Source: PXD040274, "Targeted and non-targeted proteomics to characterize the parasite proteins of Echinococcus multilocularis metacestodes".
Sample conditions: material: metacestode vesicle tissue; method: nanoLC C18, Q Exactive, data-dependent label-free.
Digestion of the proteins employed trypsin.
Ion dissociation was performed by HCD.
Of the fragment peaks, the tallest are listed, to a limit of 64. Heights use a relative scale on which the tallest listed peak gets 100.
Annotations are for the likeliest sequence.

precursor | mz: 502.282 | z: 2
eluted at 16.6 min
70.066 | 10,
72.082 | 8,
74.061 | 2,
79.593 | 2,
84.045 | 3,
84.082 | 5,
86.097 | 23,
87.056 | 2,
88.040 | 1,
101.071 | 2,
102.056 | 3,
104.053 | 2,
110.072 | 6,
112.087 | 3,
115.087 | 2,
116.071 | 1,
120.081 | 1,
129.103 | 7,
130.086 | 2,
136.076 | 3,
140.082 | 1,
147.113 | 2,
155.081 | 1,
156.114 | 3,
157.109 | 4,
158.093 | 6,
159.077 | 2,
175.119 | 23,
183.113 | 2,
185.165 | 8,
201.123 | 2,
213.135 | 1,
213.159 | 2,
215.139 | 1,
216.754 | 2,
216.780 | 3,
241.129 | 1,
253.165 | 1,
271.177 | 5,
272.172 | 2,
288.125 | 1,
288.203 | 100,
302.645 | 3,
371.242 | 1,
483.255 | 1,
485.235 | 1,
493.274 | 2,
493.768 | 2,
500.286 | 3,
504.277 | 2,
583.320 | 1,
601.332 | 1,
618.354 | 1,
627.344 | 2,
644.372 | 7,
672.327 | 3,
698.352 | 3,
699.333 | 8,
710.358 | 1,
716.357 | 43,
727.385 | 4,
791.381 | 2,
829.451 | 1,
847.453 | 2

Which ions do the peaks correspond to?
imm T: 74.061
imm E-H2O: 84.045
imm L/I: 86.097
imm D: 88.040
imm E: 102.056
imm R-NH3: 112.087
y1-H2O: 157.109
y1-NH3: 158.093
y1: 175.119
internal TL: 215.139
b2-NH3: 241.129
y2-NH3: 271.177
y2: 288.203
b3: 371.242
b4-NH3: 483.255
prec-H2O(2+): 493.274
prec-NH3(2+): 493.768
b4: 500.286
y4: 504.277
b5-H2O: 583.320
b5: 601.332
b6-H2O: 698.352
b6-NH3: 699.333
b6: 716.357
b7: 829.451
y7: 847.453

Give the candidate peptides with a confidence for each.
{"RTLETDIR": "99%"}

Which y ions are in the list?
y1, y2, y4 and y7.